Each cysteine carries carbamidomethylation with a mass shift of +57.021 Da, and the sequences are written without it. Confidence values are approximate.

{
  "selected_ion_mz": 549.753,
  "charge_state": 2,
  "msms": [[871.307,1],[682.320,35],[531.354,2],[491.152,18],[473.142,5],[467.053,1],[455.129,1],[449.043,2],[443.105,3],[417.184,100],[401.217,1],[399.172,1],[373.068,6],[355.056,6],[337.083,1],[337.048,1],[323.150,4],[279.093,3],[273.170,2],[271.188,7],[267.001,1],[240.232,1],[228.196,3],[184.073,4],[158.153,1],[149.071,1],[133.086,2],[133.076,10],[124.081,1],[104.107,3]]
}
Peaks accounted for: none
ID: unidentified
Precursor neutral mass: 1097.491 Da

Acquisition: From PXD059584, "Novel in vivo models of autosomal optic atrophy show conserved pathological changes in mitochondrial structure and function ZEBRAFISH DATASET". The biological source of the sample is Danio rerio. Sample details: material: larval heads. Proteolysis: trypsin. Spectrometer: Q Exactive. Charge deconvolution was applied to those fragments whose charge was readable.